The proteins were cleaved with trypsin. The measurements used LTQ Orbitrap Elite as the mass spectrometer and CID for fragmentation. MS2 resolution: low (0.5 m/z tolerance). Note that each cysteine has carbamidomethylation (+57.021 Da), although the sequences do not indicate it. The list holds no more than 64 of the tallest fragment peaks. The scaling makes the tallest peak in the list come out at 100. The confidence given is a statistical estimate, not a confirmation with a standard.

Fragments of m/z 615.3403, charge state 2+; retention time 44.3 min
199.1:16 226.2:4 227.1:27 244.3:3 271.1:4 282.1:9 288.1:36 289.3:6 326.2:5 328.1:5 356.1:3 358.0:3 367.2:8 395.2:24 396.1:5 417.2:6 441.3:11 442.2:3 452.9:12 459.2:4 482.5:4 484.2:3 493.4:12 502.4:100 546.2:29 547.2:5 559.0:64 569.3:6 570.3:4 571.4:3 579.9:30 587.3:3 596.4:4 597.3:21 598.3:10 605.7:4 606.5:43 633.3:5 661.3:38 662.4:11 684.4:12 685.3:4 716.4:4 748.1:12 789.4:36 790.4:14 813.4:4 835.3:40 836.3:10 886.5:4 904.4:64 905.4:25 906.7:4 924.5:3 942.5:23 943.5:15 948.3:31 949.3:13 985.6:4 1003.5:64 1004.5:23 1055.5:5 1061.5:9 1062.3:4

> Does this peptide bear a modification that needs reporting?
Nope.

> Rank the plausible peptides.
1. ILVDKDEELR: 0.99

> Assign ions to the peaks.
199.1 is a2, 227.1 is b2, 271.1 is y2-NH3, 288.1 is y2, 326.2 is b3, 395.2 is y6²⁺, 417.2 is y3, 441.3 is b4, 442.2 is b4 13C, 452.9 is y7²⁺, 493.4 is y8-H2O²⁺, 502.4 is y8²⁺, 546.2 is y4, 547.2 is y4 13C, 559.0 is y9²⁺, 569.3 is b5, 606.5 is precursor-H2O²⁺, 661.3 is y5, 662.4 is y5 13C, 684.4 is b6, 685.3 is b6 13C, 789.4 is y6, 790.4 is y6 13C, 813.4 is b7, 886.5 is y7-H2O, 904.4 is y7, 905.4 is y7 13C, 924.5 is b8-H2O, 942.5 is b8, 943.5 is b8 13C, 985.6 is y8-H2O, 1003.5 is y8, 1004.5 is y8 13C, 1055.5 is b9

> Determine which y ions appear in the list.
y2, y3, y4, y5, y6, y7, y8 and y9.

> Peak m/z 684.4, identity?
m/z 684.4 is assigned as b6, that is, the first 6 residues (ILVDKD), charge 1+.

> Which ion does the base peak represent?
m/z 502.4, ion y8²⁺, the last 8 residues (VDKDEELR), charge 2+.